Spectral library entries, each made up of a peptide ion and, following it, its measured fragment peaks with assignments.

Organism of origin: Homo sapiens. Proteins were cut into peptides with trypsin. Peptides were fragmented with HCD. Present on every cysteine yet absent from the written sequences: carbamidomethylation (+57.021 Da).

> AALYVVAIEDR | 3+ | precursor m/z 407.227
{115.087, 22} "a2"
{120.081, 20}
{129.102, 15}
{130.087, 12}
{136.076, 73} "Imm-Y"
{143.082, 14} "b2"
{147.113, 16}
{157.133, 38} "AL-CO internal"
{158.092, 18} "y1-NH3"
{171.113, 12} "VA internal"
{175.119, 100} "y1"
{185.128, 5} "AL internal"
{197.129, 14}
{211.144, 20}
{215.139, 4} "IE-CO internal"
{219.175, 4}
{235.144, 27} "YV-CO internal"
{242.149, 15}
{243.134, 4} "IE internal"
{249.159, 30} "LY-CO internal"
{256.165, 56} "b3"
{263.139, 16} "YV internal"
{271.121, 4}
{273.119, 13} "y2-NH3"
{277.155, 30} "LY internal"
{288.149, 14}
{290.114, 5}
{290.145, 81} "y2"
{290.175, 4}
{302.157, 11} "y5++"
{303.171, 6}
{303.205, 5}
{306.145, 5}
{310.176, 17}
{310.213, 12}
{327.239, 5}
{331.200, 5}
{334.176, 15}
{340.163, 4}
{348.192, 13} "ALY internal"
{355.232, 11}
{374.209, 5}
{376.222, 6} "LYV internal"
{377.220, 5}
{384.151, 6}
{391.234, 23} "a4"
{401.176, 18} "y3-H2O"
{402.165, 5} "y3-NH3"
{402.243, 5}
{405.212, 14}
{419.185, 89} "y3"
{419.229, 12} "b4"
{423.217, 4}
{445.281, 4}
{447.262, 12} "ALYV internal"
{451.211, 12}
{473.275, 12}
{490.304, 6} "a5"
{518.299, 16} "b5"
{532.272, 78} "y4"
{570.332, 4}
{603.308, 98} "y5"
{702.376, 30} "y6"
{801.445, 10} "y7"
Est. probability: 0.99

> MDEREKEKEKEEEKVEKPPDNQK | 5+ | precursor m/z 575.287
{110.072, 4}
{129.094, 6}
{129.103, 100} "y1-H2O"
{130.087, 8} "y1-NH3"
{147.113, 4} "y1"
{161.533, 3}
{195.114, 5} "y3++"
{213.122, 4}
{235.121, 8}
{240.136, 44}
{243.112, 4}
{247.076, 5} "b2"
{258.145, 13} "y2-NH3"
{310.142, 8} "PPD internal"
{349.679, 47} "y6++"
{351.167, 4}
{372.187, 6} "y3-NH3"
{389.217, 20} "y3"
{413.731, 6} "y7++"
{416.156, 6}
{431.899, 22}
{492.069, 5}
{504.241, 6} "y4"
{522.870, 6}
{523.273, 8}
{523.755, 6} "b8++"
{526.074, 25} "y21^5"
{526.277, 36} "y21^5 isotope"
{526.473, 30} "y21^5 2nd isotope"
{527.785, 5} "y9++"
{543.293, 7} "EREK internal"
{558.295, 6}
{561.284, 8}
{563.267, 5}
{568.482, 7}
{569.037, 9}
{569.284, 7}
{570.255, 9}
{571.885, 16} "precursor-NH3^5"
{572.085, 20} "precursor-NH3^5 isotope"
{584.806, 6}
{593.812, 6}
{598.308, 6}
{601.297, 60} "y5"
{622.056, 7}
{646.571, 7}
{652.333, 7}
{657.590, 7}
{658.332, 6}
{658.825, 6}
{681.327, 7} "y6-NH3"
{683.331, 6}
{686.350, 26}
{698.351, 67} "y6"
{725.696, 7} "b17+++"
{732.370, 5}
{781.371, 21} "b12++"
{826.447, 7} "y7"
{846.384, 9}
{918.406, 6} "b7"
{1510.216, 5}
{1532.012, 6}
{1758.091, 6}
{2507.252, 7}
Est. probability: 0.99

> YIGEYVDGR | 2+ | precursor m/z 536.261
{119.050, 1}
{136.076, 49} "Imm-Y"
{158.093, 2} "y1-NH3"
{171.113, 1} "IG internal"
{175.119, 2} "y1"
{187.072, 1} "GE internal"
{232.141, 21} "y2"
{249.161, 66} "a2"
{277.156, 9} "b2"
{299.063, 5}
{300.156, 1} "IGE internal"
{334.179, 3} "b3"
{347.169, 3} "y3"
{350.135, 4} "GEY internal"
{415.040, 2}
{446.237, 5} "y4"
{459.720, 2}
{609.301, 18} "y5"
{738.343, 4} "y6"
{777.350, 2} "y7-H2O"
{778.350, 2}
{795.365, 100} "y7"
{908.446, 7} "y8"
Est. probability: 0.99

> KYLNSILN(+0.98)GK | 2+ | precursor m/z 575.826
{129.102, 100} "y1-H2O"
{130.086, 7} "y1-NH3"
{136.076, 9} "Imm-Y"
{147.112, 13} "y1"
{186.124, 6} "y2-H2O"
{197.165, 6}
{204.134, 38} "y2"
{228.134, 3} "LN internal"
{247.144, 16}
{249.159, 5} "YL-CO internal"
{264.170, 4} "a2"
{274.154, 7} "b2-H2O"
{275.137, 10} "b2-NH3"
{277.154, 4} "YL internal"
{283.139, 4}
{292.165, 10} "b2"
{297.155, 5} "LNS-H2O internal"
{301.150, 11} "y3-H2O"
{315.165, 11} "LNS internal"
{318.176, 10}
{319.160, 45} "y3"
{377.254, 3} "a3"
{387.239, 6} "b3-H2O"
{388.236, 3}
{405.250, 9} "b3"
{410.239, 4}
{411.228, 3}
{414.235, 9} "y4-H2O"
{428.250, 6} "LNSI internal"
{431.262, 10}
{432.244, 22} "y4"
{460.220, 4}
{478.229, 3} "YLNS internal"
{502.266, 6} "b4-NH3"
{545.330, 6} "y5"
{558.307, 5}
{566.822, 15} "precursor-H2O++"
{567.318, 23} "precursor-NH3++"
{573.303, 4}
{589.298, 3} "b5-NH3"
{591.314, 3}
{606.323, 4} "b5"
{614.348, 3} "y6-H2O"
{631.380, 4}
{632.363, 11} "y6"
{691.412, 4} "a6"
{702.387, 4} "b6-NH3"
{719.405, 7} "b6"
{728.391, 4} "y7-H2O"
{729.384, 4} "y7-NH3"
{745.419, 12}
{746.408, 20} "y7"
{804.498, 3} "a7"
{815.468, 4} "b7-NH3"
{832.495, 9} "b7"
{841.481, 8} "y8-H2O"
{842.469, 7} "y8-NH3"
{850.508, 3}
{858.504, 17}
{859.492, 46} "y8"
{947.522, 8} "b8"
{1004.541, 10} "b9"
{1021.564, 15}
{1022.553, 37} "y9"
Est. probability: 0.99